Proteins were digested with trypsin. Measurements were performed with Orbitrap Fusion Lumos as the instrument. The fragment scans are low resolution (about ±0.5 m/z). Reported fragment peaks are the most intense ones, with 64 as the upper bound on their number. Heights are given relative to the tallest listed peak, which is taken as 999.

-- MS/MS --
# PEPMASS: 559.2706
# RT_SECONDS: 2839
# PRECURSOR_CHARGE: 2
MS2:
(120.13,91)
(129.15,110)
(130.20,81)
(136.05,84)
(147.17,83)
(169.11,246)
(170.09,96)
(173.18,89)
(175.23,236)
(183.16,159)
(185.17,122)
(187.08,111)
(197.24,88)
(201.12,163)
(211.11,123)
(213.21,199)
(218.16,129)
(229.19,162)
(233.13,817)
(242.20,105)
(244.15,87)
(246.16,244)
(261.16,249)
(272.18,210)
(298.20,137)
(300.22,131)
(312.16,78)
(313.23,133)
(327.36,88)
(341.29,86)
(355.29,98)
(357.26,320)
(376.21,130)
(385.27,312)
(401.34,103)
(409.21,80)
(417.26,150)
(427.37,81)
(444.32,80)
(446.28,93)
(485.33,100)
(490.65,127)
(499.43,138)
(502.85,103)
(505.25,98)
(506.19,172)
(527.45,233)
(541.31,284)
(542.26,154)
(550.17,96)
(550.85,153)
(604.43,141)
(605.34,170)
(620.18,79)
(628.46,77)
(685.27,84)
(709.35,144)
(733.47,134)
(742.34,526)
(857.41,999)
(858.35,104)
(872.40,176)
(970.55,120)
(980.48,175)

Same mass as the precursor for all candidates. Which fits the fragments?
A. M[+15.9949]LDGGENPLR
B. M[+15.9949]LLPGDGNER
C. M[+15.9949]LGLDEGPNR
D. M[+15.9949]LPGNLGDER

M[+15.9949]LDGGENPLR, listed as A.

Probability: 0.99
Matched peaks:
mz,ion
120.13,a1
175.23,y1
233.13,a2
261.16,b2
376.21,b3
385.27,y3
499.43,y4
550.17,precursor-H2O^2+
628.46,y5
685.27,y6
742.34,y7
857.41,y8
858.35,y8 iso1
970.55,y9